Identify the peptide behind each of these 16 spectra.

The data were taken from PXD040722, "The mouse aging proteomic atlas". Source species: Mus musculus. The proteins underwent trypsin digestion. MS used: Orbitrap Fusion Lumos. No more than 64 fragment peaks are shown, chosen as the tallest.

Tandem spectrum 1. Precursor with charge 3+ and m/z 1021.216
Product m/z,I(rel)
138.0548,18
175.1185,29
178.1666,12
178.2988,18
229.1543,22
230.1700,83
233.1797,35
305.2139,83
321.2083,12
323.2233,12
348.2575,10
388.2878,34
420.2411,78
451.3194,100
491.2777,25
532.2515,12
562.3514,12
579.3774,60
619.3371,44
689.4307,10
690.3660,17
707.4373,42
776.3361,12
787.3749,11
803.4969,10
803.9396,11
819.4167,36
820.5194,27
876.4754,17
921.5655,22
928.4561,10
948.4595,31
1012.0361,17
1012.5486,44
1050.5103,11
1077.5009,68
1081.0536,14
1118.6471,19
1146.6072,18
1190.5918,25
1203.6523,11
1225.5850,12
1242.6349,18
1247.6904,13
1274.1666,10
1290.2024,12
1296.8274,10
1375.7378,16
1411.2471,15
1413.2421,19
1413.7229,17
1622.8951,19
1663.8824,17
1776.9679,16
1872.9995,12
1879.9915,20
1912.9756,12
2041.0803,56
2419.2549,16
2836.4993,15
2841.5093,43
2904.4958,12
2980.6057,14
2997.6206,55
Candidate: [TMTpro]-DAQAEEEIK[TMTpro]QEM[Oxidation]NTLQQK[TMTpro] - near certain
Mods: a TMTpro tag on the N-terminus, a TMTpro tag on K9, oxidation on M12 and a TMTpro tag on K18
Taxon: Mus musculus
Fragment matches: y1 +K[TMTpro] = 451.3194; y2 +Q = 579.3774; y3 +Q = 707.4373; y4 +L = 820.5194; y5 +T = 921.5655; b1 +[TMTpro]-D = 420.2411; b2 +A = 491.2777; b3 +Q = 619.3371; b5 +AE = 819.4167; b6 +E = 948.4595; b7 +E = 1077.5009; b8 +I = 1190.5918; b9 +K[TMTpro] = 1622.8951; b11 +QE = 1879.9915; y2-NH3 = 562.3514; y3-H2O = 689.4307; y4-NH3 = 803.4969; y7-CH4SO = 1118.6471; y8-CH4SO = 1247.6904; b16-CH4SO = 2419.2549; intact tag = 305.2139

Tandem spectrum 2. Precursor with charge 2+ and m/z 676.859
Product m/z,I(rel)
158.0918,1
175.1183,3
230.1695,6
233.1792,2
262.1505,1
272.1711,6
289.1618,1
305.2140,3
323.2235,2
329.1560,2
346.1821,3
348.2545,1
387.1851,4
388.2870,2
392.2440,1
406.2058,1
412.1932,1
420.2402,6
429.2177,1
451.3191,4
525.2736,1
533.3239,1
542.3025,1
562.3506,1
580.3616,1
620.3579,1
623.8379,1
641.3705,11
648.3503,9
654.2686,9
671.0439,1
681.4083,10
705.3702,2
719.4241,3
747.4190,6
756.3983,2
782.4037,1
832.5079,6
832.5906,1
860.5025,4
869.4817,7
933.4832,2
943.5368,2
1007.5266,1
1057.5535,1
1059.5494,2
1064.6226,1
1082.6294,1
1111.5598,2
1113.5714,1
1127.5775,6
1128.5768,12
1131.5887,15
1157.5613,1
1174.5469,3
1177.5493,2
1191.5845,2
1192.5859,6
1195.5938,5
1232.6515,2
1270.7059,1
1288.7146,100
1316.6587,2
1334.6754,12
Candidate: [TMTpro]-DIDVIM[Oxidation]GGGR - very likely
Mods: a TMTpro tag on the N-terminus and oxidation on M6
Fragment matches: y1 +R = 175.1183; y3 +GG = 289.1618; y4 +G = 346.1821; y7 +VIM[Oxidation] = 705.3702; y9 +ID = 933.4832; b1 +[TMTpro]-D = 420.2402; b2 +I = 533.3239; b3 +D = 648.3503; b4 +V = 747.4190; b5 +I = 860.5025; y1-NH3 = 158.0918; y4-NH3 = 329.1560; y5-CH4SO = 429.2177; y6-CH4SO = 542.3025; y7-CH4SO = 641.3705; y8-CH4SO = 756.3983; y9-CH4SO = 869.4817; b6-CH4SO = 943.5368; a1 = 392.2440; a3 = 620.3579; a4 = 719.4241; a5 = 832.5079; intact tag = 305.2140

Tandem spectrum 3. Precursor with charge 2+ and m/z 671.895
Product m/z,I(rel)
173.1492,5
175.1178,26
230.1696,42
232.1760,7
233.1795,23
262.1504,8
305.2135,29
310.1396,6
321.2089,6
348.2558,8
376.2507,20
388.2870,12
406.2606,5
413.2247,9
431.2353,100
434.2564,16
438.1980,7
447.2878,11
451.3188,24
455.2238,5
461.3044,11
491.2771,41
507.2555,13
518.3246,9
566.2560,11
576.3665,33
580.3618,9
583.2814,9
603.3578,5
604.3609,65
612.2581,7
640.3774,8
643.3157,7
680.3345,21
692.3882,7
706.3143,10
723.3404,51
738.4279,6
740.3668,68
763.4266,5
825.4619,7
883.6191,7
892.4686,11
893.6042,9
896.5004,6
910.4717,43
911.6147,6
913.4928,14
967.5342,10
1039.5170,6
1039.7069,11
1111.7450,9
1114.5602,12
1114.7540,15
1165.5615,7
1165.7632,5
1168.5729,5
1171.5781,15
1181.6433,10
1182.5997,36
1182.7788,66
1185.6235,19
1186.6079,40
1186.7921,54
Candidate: [TMTpro]-AAASSAEK[TMTpro] - very likely
Mods: a TMTpro tag on the N-terminus and a TMTpro tag on K8
Taxon: Mus musculus
Fragment matches: y1 +K[TMTpro] = 451.3188; y2 +E = 580.3618; y4 +SA = 738.4279; y5 +S = 825.4619; y6 +A = 896.5004; y7 +A = 967.5342; b1 +[TMTpro]-A = 376.2507; b2 +A = 447.2878; b3 +A = 518.3246; b5 +SS = 692.3882; b6 +A = 763.4266; b7 +E = 892.4686; a1 = 348.2558; intact tag = 305.2135

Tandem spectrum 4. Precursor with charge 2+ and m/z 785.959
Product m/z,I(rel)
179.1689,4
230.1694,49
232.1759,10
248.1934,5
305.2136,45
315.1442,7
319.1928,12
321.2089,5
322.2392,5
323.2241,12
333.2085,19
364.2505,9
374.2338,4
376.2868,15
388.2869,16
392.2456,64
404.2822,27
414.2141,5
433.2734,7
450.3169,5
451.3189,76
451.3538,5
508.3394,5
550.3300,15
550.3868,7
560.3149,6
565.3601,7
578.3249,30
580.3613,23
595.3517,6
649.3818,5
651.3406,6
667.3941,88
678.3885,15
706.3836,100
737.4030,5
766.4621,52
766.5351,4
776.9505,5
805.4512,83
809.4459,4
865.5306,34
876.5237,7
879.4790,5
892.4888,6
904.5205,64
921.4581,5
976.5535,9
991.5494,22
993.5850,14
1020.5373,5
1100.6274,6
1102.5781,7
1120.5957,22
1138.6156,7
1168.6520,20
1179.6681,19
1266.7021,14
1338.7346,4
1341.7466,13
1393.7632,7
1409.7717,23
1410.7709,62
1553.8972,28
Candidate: [TMTpro]-SWQVVSEK[TMTpro] - near certain
Mods: a TMTpro tag on the N-terminus and a TMTpro tag on K8
Taxon: Mus musculus
Fragment matches: y1 +K[TMTpro] = 451.3189; y2 +E = 580.3613; y3 +S = 667.3941; y4 +V = 766.4621; y5 +V = 865.5306; y5^2 = 433.2734; y6 +Q = 993.5850; y7 +W = 1179.6681; b1 +[TMTpro]-S = 392.2456; b2 +W = 578.3249; b3 +Q = 706.3836; b4 +V = 805.4512; b5 +V = 904.5205; b6 +S = 991.5494; b7 +E = 1120.5957; y3-H2O = 649.3818; y6-NH3 = 976.5535; b2-H2O = 560.3149; b7-H2O = 1102.5781; a1 = 364.2505; a2 = 550.3300; a3 = 678.3885; a5 = 876.5237; precursor-H2O^2 = 776.9505; internal WQ = 315.1442; internal WQV = 414.2141; intact tag = 305.2136

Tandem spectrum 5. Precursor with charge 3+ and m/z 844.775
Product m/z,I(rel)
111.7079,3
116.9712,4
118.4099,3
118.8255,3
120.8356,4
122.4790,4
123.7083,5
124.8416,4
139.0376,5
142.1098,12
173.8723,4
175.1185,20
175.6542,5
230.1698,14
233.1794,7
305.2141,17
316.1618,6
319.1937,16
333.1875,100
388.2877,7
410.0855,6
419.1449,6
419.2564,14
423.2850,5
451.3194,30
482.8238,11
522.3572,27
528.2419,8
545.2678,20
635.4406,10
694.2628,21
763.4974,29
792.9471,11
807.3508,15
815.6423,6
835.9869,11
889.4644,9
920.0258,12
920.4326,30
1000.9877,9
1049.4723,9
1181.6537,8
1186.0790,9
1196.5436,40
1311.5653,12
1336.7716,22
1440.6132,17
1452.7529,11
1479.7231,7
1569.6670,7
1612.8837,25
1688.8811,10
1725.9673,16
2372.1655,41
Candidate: [+304.2071]-NLK[+304.2071]QEDFELLC[+45.9877]PDGTR - very likely
Fragment matches: y1 +R = 175.1185; y3 +GT = 333.1875; y5 +PD = 545.2678; y6 +C[+45.9877] = 694.2628; y7 +L = 807.3508; y8 +L = 920.4326; y9 +E = 1049.4723; y10 +F = 1196.5436; y11 +D = 1311.5653; y12 +E = 1440.6132; y14^2 +K[+304.2071]Q = 1000.9877; b1 +[+304.2071]-N = 419.2564; b3^2 +LK[+304.2071] = 482.8238; b6 +QED = 1336.7716; b8 +FE = 1612.8837; b9 +L = 1725.9673; b10^2 +L = 920.0258; y3-NH3 = 316.1618; y5-NH3 = 528.2419; intact tag = 305.2141

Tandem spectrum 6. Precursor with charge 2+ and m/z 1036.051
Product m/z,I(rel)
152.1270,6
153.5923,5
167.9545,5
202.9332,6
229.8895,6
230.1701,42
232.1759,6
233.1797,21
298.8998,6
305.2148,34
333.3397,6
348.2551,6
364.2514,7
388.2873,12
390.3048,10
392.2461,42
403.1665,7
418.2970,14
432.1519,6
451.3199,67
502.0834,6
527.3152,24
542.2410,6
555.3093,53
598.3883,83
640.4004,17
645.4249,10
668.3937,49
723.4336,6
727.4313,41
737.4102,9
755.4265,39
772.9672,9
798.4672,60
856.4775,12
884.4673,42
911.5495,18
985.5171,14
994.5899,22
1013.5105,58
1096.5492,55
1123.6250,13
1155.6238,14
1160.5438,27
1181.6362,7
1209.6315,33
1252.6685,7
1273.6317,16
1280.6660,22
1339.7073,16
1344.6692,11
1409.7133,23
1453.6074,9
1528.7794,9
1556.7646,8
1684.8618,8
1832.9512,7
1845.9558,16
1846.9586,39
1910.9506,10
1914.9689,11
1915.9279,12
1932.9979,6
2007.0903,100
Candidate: [TMTpro]-SYLSEEM[Oxidation]IAEFK[TMTpro] - near certain
Mods: a TMTpro tag on the N-terminus, oxidation on M7 and a TMTpro tag on K12
Taxon: Mus musculus
Fragment matches: y1 +K[TMTpro] = 451.3199; y2 +F = 598.3883; y3 +E = 727.4313; y4 +A = 798.4672; y5 +I = 911.5495; b1 +[TMTpro]-S = 392.2461; b2 +Y = 555.3093; b3 +L = 668.3937; b4 +S = 755.4265; b5 +E = 884.4673; b6 +E = 1013.5105; b7 +M[Oxidation] = 1160.5438; b8 +I = 1273.6317; b9 +A = 1344.6692; y6-CH4SO = 994.5899; y7-CH4SO = 1123.6250; y8-CH4SO = 1252.6685; y9-CH4SO = 1339.7073; b4-H2O = 737.4102; b7-CH4SO = 1096.5492; b8-CH4SO = 1209.6315; b9-CH4SO = 1280.6660; b10-CH4SO = 1409.7133; a1 = 364.2514; a2 = 527.3152; a3 = 640.4004; a5 = 856.4775; a6 = 985.5171; intact tag = 305.2148

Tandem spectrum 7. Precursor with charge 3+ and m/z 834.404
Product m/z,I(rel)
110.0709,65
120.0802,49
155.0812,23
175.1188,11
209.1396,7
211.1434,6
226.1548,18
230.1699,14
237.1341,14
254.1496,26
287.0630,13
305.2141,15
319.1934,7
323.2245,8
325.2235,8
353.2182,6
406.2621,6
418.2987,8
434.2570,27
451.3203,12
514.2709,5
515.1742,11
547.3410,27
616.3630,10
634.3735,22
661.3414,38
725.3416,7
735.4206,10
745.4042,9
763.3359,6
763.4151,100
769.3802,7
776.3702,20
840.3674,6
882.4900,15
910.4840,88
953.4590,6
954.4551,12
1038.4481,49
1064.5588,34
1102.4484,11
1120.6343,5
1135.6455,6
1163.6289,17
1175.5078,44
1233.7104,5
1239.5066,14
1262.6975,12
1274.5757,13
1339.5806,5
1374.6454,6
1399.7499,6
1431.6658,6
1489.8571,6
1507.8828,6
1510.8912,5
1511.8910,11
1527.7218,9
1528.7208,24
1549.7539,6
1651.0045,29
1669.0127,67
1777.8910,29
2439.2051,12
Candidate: [+304.2071]-EISEFPGVVHC[+45.9877]LDFQQM[+15.9949]R - very likely
Taxon: Mus musculus
Fragment matches: y1 +R = 175.1188; y5 = 725.3416; y6 +D = 840.3674; y7 +L = 953.4590; y8 +C[+45.9877] = 1102.4484; y9 +H = 1239.5066; b1 +[+304.2071]-E = 434.2570; b2 +I = 547.3410; b3 +S = 634.3735; b4 +E = 763.4151; b5 +F = 910.4840; b7 +PG = 1064.5588; b8 +V = 1163.6289; b9 +V = 1262.6975; b10 +H = 1399.7499; y4-CH4SO = 514.2709; y5-CH4SO = 661.3414; y6-CH4SO = 776.3702; y8-CH4SO = 1038.4481; y9-CH4SO = 1175.5078; y10-CH4SO = 1274.5757; y13-CH4SO = 1527.7218; b3-H2O = 616.3630; b4-H2O = 745.4042; a1 = 406.2621; a4 = 735.4206; a5 = 882.4900; internal PG = 155.0812; internal VH-CO = 209.1396; internal VH = 237.1341; internal PGV = 254.1496; internal HC[+45.9877] = 287.0630; internal PGVV = 353.2182; internal HC[+45.9877]LD = 515.1742; H immonium = 110.0709; F immonium = 120.0802; intact tag = 305.2141

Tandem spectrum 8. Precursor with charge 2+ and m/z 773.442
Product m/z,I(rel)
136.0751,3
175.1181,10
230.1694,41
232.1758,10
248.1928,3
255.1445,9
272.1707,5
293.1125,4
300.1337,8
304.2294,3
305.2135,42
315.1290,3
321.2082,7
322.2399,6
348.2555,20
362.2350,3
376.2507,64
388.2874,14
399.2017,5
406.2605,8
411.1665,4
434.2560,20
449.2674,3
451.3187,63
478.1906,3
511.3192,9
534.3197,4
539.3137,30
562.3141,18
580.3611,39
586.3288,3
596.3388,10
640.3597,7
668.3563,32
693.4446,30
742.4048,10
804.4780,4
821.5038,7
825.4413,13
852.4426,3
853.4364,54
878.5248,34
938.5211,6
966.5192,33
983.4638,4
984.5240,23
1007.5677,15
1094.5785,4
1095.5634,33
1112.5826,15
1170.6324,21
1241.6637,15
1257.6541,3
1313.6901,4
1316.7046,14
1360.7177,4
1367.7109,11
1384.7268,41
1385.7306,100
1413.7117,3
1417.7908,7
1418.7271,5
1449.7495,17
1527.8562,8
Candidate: [TMTpro]-AYEGQIEK[TMTpro] - near certain
Mods: a TMTpro tag on the N-terminus and a TMTpro tag on K8
Taxon: Mus musculus
Fragment matches: y1 +K[TMTpro] = 451.3187; y2 +E = 580.3611; y3 +I = 693.4446; y4 +Q = 821.5038; y5 +G = 878.5248; y6 +E = 1007.5677; y7 +Y = 1170.6324; b1 +[TMTpro]-A = 376.2507; b2 +Y = 539.3137; b3 +E = 668.3563; b5 +GQ = 853.4364; b6 +I = 966.5192; b7 +E = 1095.5634; y4-NH3 = 804.4780; a1 = 348.2555; a2 = 511.3192; a3 = 640.3597; a5 = 825.4413; a6 = 938.5211; internal YE = 293.1125; internal EGQ = 315.1290; internal YEGQ = 478.1906; Y immonium = 136.0751; intact tag = 305.2135

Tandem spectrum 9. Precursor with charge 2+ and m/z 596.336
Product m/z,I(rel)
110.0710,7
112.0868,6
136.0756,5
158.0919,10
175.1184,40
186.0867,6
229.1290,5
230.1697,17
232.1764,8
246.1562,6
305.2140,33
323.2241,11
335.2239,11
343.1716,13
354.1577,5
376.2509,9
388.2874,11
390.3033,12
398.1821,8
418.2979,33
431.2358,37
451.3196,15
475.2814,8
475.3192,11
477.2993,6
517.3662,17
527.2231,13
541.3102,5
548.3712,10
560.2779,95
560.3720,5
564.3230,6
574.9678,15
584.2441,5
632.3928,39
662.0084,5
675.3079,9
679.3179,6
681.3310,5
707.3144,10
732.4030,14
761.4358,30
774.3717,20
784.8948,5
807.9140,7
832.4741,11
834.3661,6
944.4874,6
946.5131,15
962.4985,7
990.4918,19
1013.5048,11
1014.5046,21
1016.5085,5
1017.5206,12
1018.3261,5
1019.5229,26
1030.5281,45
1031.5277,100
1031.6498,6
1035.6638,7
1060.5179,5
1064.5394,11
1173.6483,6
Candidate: [TMTpro]-IVDEANAR - near certain
Mods: a TMTpro tag on the N-terminus
Taxon: Mus musculus
Fragment matches: y1 +R = 175.1184; y2 +A = 246.1562; y4 +AN = 431.2358; y5 +E = 560.2779; y6 +D = 675.3079; y7 +V = 774.3717; b1 +[TMTpro]-I = 418.2979; b2 +V = 517.3662; b3 +D = 632.3928; b4 +E = 761.4358; b5 +A = 832.4741; b6 +N = 946.5131; y1-NH3 = 158.0919; y2-NH3 = 229.1290; y3-NH3 = 343.1716; a1 = 390.3033; internal AN = 186.0867; R-NH3 immonium = 112.0868; intact tag = 305.2140

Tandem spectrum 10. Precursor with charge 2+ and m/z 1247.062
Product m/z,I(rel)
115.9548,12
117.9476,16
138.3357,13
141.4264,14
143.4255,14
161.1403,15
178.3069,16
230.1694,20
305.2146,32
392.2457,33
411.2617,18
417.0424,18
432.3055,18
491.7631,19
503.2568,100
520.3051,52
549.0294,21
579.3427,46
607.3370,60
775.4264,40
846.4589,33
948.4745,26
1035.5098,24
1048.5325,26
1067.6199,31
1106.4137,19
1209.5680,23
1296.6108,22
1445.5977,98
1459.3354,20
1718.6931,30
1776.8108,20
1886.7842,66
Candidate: [+304.2071]-SQSPAASDC[+45.9877]SSSSSSASLPSSGR - very likely
Taxon: Mus musculus
Fragment matches: y5 = 503.2568; y10 = 948.4745; y11 +S = 1035.5098; y13 +SS = 1209.5680; y14 +S = 1296.6108; y15 +C[+45.9877] = 1445.5977; y18 +ASD = 1718.6931; y20 +PA = 1886.7842; b1 +[+304.2071]-S = 392.2457; b2 +Q = 520.3051; b3 +S = 607.3370; b5 +PA = 775.4264; b6 +A = 846.4589; a3 = 579.3427; intact tag = 305.2146

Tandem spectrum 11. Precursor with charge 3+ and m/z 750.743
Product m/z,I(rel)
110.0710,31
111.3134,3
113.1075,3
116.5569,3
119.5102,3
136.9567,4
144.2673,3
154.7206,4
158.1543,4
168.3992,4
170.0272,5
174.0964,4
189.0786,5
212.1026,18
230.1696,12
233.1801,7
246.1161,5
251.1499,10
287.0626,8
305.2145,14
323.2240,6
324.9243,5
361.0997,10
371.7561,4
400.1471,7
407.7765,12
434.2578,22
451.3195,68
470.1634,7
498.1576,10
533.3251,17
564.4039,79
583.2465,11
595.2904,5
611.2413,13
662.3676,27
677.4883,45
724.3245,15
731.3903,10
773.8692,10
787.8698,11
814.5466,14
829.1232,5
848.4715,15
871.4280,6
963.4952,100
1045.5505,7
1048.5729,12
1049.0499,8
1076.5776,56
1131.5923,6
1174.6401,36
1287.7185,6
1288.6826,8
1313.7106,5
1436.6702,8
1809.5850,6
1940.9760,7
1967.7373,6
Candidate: [+304.2071]-EVESVDLPNC[+45.9877]HLIK[+304.2071] - very likely
Taxon: Mus musculus
Fragment matches: y1 +K[+304.2071] = 451.3195; y2 +I = 564.4039; y3 +L = 677.4883; y4 +H = 814.5466; y4^2 = 407.7765; y7 +PNC[+45.9877] = 1174.6401; y8 +L = 1287.7185; b1 +[+304.2071]-E = 434.2578; b2 +V = 533.3251; b3 +E = 662.3676; b5 +SV = 848.4715; b6 +D = 963.4952; b7 +L = 1076.5776; b10 +PNC[+45.9877] = 1436.6702; b4-H2O = 731.3903; internal PN = 212.1026; internal HL = 251.1499; internal C[+45.9877]H = 287.0626; internal PNC[+45.9877] = 361.0997; internal C[+45.9877]HL = 400.1471; internal PNC[+45.9877]H = 498.1576; internal PNC[+45.9877]HL = 611.2413; internal PNC[+45.9877]HLI = 724.3245; H immonium = 110.0710; intact tag = 305.2145

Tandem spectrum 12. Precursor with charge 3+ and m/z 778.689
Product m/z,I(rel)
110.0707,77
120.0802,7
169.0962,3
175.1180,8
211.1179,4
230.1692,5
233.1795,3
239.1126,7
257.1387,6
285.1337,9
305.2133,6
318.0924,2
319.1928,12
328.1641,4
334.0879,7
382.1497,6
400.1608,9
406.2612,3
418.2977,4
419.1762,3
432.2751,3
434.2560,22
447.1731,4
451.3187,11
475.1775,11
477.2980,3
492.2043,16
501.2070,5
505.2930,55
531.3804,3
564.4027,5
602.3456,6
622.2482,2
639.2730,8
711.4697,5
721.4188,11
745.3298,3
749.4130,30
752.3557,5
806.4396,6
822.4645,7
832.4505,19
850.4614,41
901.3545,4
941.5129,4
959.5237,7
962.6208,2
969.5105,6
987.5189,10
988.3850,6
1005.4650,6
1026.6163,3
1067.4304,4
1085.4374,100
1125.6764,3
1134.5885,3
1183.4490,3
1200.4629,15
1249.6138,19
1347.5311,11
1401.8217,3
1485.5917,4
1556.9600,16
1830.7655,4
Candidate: [+304.2071]-EAPFTHFDPSC[+45.9877]LFPAC[+45.9877]R - very likely
Taxon: Mus musculus
Fragment matches: y1 +R = 175.1180; y4 +PAC[+45.9877] = 492.2043; y5 +F = 639.2730; y6 +L = 752.3557; y7 +C[+45.9877] = 901.3545; y8 +S = 988.3850; y9 +P = 1085.4374; y10 +D = 1200.4629; y11 +F = 1347.5311; b1 +[+304.2071]-E = 434.2560; b2 +A = 505.2930; b3 +P = 602.3456; b4 +F = 749.4130; b5 +T = 850.4614; b6 +H = 987.5189; b7 +F = 1134.5885; b8 +D = 1249.6138; y4-NH3 = 475.1775; y5-NH3 = 622.2482; y9-H2O = 1067.4304; b5-H2O = 832.4505; b6-H2O = 969.5105; a1 = 406.2612; a2 = 477.2980; a4 = 721.4188; a5 = 822.4645; a6 = 959.5237; internal AP = 169.0962; internal TH-CO = 211.1179; internal TH = 239.1126; internal HF-CO = 257.1387; internal HF = 285.1337; internal PAC[+45.9877] = 318.0924; internal PSC[+45.9877] = 334.0879; internal HFD = 400.1608; internal PSC[+45.9877]L = 447.1731; internal THFD = 501.2070; internal PFTHFD = 745.3298; H immonium = 110.0707; F immonium = 120.0802; intact tag = 305.2133

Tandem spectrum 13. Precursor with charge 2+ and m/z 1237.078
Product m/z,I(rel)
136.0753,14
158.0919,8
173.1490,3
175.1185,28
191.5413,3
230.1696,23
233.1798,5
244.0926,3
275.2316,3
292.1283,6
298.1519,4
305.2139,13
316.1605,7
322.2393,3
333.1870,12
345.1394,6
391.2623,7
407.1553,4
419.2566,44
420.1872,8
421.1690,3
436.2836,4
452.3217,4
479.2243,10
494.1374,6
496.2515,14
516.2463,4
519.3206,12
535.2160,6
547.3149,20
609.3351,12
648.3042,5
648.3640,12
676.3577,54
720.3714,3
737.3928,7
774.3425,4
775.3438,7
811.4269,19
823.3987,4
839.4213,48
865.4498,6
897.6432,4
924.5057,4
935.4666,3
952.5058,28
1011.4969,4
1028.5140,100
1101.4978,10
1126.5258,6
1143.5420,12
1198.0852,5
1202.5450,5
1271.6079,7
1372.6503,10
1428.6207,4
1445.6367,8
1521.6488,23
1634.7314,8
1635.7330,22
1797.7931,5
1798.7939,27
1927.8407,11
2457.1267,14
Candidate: [+304.2071]-NQEYIC[+45.9877]TQDYQQLYGTR - very likely
Taxon: Mus musculus
Fragment matches: y1 +R = 175.1185; y3 +GT = 333.1870; y4 +Y = 496.2515; y5 +L = 609.3351; y6 +Q = 737.3928; y7 +Q = 865.4498; y8 +Y = 1028.5140; y9 +D = 1143.5420; y10 +Q = 1271.6079; y11 +T = 1372.6503; y12 +C[+45.9877] = 1521.6488; y13 +I = 1634.7314; y14 +Y = 1797.7931; b1 +[+304.2071]-N = 419.2566; b2 +Q = 547.3149; b3 +E = 676.3577; b4 +Y = 839.4213; b5 +I = 952.5058; b6 +C[+45.9877] = 1101.4978; b7 +T = 1202.5450; b9 +QD = 1445.6367; y1-NH3 = 158.0919; y3-NH3 = 316.1605; y4-NH3 = 479.2243; y6-NH3 = 720.3714; y8-NH3 = 1011.4969; y9-NH3 = 1126.5258; b9-NH3 = 1428.6207; a1 = 391.2623; a2 = 519.3206; a3 = 648.3640; a4 = 811.4269; a5 = 924.5057; internal QD = 244.0926; internal YQ = 292.1283; internal TQD = 345.1394; internal QDY = 407.1553; internal YQQ = 420.1872; internal QEY = 421.1690; internal C[+45.9877]TQD = 494.1374; internal QDYQ = 535.2160; Y immonium = 136.0753; intact tag = 305.2139

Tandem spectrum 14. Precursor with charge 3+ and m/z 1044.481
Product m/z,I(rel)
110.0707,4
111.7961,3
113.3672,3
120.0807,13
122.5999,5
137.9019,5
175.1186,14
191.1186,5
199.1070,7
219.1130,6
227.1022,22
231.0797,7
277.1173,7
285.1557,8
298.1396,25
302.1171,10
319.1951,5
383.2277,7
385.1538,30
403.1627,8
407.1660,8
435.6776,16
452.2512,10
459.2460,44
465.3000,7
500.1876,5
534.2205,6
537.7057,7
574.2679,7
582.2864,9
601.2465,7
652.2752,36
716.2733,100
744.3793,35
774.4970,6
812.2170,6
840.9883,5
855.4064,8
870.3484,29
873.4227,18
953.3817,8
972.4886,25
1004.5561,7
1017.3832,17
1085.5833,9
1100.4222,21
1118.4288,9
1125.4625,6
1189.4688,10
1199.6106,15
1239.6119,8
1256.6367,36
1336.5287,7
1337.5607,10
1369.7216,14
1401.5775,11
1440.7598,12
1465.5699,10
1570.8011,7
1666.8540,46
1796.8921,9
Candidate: [+304.2071]-M[+15.9949]C[+45.9877]DPGM[+15.9949]TAFEPEALGNLVEGLDFHR - very likely
Taxon: Mus musculus
Fragment matches: y1 +R = 175.1186; y3 +FH = 459.2460; y4 +D = 574.2679; y6 +GL = 744.3793; y7 +E = 873.4227; y8 +V = 972.4886; y9 +L = 1085.5833; y10 +N = 1199.6106; y11 +G = 1256.6367; y12 +L = 1369.7216; y13 +A = 1440.7598; y15 +PE = 1666.8540; b1 +[+304.2071]-M[+15.9949] = 452.2512; b2 +C[+45.9877] = 601.2465; b3 +D = 716.2733; b5 +PG = 870.3484; b6 +M[+15.9949] = 1017.3832; b7 +T = 1118.4288; b8 +A = 1189.4688; b9 +F = 1336.5287; b10 +E = 1465.5699; y7-H2O = 855.4064; y11-NH3 = 1239.6119; b3-CH4SO = 652.2752; b6-CH4SO = 953.3817; b7-H2O = 1100.4222; b8-CH4SO = 1125.4625; b10-CH4SO = 1401.5775; internal AF-CO = 191.1186; internal EP-CO = 199.1070; internal AF = 219.1130; internal EP = 227.1022; internal FE = 277.1173; internal LGN = 285.1557; internal PEA = 298.1396; internal PGM[+15.9949] = 302.1171; internal PGM[+15.9949]T = 403.1627; internal PEALGN = 582.2864; H immonium = 110.0707; F immonium = 120.0807

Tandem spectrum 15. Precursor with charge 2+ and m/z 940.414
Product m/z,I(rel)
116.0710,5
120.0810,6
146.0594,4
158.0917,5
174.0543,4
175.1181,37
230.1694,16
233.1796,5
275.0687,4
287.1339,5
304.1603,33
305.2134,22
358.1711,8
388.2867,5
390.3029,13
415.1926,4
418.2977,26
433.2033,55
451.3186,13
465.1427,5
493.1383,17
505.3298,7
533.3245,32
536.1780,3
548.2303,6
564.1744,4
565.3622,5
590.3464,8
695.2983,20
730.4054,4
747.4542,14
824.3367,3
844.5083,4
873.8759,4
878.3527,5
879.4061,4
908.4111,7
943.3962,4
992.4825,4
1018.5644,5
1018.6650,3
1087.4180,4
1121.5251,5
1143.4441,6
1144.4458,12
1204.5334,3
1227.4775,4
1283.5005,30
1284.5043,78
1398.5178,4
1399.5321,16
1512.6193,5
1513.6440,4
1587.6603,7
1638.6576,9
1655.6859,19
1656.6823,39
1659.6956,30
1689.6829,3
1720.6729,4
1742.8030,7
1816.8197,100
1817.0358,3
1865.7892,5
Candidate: [+304.2071]-LDGM[+15.9949]GC[+45.9877]LEFDEER - very likely
Taxon: Mus musculus
Fragment matches: y1 +R = 175.1181; y2 +E = 304.1603; y3 +E = 433.2033; y4 +D = 548.2303; y5 +F = 695.2983; y6 +E = 824.3367; y9 +GC[+45.9877]L = 1143.4441; b1 +[+304.2071]-L = 418.2977; b2 +D = 533.3245; b3 +G = 590.3464; b6 +M[+15.9949]GC[+45.9877] = 943.3962; y1-NH3 = 158.0917; y2-NH3 = 287.1339; y3-H2O = 415.1926; y11-CH4SO = 1283.5005; b5-CH4SO = 730.4054; b6-CH4SO = 879.4061; b7-CH4SO = 992.4825; b8-CH4SO = 1121.5251; a1 = 390.3029; a2 = 505.3298; precursor-CH4SO^2 = 908.4111; F immonium = 120.0810; intact tag = 305.2134

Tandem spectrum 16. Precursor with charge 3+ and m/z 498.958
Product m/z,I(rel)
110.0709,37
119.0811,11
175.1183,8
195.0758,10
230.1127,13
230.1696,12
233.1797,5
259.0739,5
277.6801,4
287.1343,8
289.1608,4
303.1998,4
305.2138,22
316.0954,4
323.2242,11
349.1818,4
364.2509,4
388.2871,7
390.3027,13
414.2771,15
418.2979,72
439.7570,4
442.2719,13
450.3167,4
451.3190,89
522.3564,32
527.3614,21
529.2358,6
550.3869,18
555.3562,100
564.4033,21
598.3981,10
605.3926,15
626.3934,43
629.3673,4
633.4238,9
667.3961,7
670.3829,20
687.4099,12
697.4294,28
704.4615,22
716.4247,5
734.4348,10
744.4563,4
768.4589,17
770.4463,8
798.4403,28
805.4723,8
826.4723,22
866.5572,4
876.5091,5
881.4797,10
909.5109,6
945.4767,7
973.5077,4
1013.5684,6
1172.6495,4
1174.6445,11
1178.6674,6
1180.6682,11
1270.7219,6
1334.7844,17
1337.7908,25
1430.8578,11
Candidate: [TMTpro]-LHDQM[Oxidation]VK[TMTpro] - near certain
Mods: a TMTpro tag on the N-terminus, oxidation on M5 and a TMTpro tag on K7
Taxon: Mus musculus
Fragment matches: y1 +K[TMTpro] = 451.3190; y2 +V = 550.3869; b1 +[TMTpro]-L = 418.2979; b2 +H = 555.3562; b3 +D = 670.3829; b4 +Q = 798.4403; b5 +M[Oxidation] = 945.4767; y3-CH4SO = 633.4238; y5-CH4SO = 876.5091; y6-CH4SO = 1013.5684; b5-CH4SO = 881.4797; a1 = 390.3027; a2 = 527.3614; a4 = 770.4463; H immonium = 110.0709; intact tag = 305.2138